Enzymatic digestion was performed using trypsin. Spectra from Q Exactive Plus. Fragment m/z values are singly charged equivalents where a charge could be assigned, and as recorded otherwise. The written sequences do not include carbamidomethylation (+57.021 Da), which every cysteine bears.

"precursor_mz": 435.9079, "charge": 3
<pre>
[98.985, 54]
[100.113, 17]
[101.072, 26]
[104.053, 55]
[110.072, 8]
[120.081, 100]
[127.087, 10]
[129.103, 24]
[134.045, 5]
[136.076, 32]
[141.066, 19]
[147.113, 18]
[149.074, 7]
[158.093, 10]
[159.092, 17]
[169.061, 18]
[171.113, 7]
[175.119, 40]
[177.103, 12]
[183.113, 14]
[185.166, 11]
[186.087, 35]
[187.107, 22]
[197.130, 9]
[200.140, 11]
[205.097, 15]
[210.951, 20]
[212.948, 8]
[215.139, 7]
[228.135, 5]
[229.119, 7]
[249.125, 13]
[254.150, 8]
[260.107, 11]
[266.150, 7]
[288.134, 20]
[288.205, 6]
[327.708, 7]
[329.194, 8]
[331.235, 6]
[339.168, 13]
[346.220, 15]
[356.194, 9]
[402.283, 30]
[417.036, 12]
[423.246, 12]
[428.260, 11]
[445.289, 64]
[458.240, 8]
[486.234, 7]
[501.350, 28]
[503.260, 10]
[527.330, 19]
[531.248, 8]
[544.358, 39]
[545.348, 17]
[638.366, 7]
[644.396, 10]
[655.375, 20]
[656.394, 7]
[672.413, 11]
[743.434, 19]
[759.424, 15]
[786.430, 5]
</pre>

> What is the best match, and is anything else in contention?
ANIGFMQVVK(carb)R - 90%

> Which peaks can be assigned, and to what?
immonium Q	101.072
immonium M	104.053
immonium F	120.081
a2	158.093
b2-NH3	169.061
IG internal	171.113
y1	175.119
GF-CO internal	177.103
b2	186.087
NI-CO internal	200.140
GF internal	205.097
NI internal	228.135
MQ internal	260.107
y2-NH3	329.194
b4-NH3	339.168
y2	346.220
b4	356.194
y3-NH3	428.260
y3	445.289
MQVV internal	458.240
b5-NH3	486.234
b5	503.260
y4-NH3	527.330
y4	544.358
y5	672.413
y6-NH3	786.430

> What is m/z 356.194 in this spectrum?
The annotation at m/z 356.194 is b4, which stands for the first 4 residues (ANIG), charge 1+.

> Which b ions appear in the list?
b2, b4 and b5.